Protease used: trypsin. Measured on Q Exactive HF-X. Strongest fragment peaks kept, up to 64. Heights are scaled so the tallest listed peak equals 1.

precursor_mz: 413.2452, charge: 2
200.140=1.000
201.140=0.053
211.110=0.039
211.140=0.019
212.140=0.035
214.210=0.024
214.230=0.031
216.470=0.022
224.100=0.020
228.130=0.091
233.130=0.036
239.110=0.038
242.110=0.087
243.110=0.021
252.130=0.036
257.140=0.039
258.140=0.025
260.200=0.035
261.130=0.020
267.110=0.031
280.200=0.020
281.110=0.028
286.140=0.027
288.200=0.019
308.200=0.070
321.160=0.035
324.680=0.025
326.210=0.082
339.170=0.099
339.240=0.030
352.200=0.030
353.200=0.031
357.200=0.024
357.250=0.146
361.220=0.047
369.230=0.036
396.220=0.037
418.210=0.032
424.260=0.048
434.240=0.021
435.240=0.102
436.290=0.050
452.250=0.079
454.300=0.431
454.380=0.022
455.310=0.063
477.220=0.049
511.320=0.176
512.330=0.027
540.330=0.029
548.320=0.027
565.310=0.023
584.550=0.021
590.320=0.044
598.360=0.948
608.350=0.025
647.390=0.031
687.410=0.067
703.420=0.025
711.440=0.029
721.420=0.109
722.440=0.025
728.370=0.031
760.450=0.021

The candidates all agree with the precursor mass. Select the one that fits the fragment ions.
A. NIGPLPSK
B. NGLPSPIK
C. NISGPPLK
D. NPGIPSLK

The answer is C. In terms of matched b and y ions, the counts are 3 for A, 3 for B, 7 for C and 2 for D.

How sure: very high, 99%
What each peak is:
200.14: a2
598.36: y6
454.30: y4
511.32: y5
357.25: y3
228.13: b2
436.29: y4-H2O
211.11: b2-NH3
260.20: y2
339.24: y3-H2O
711.44: y7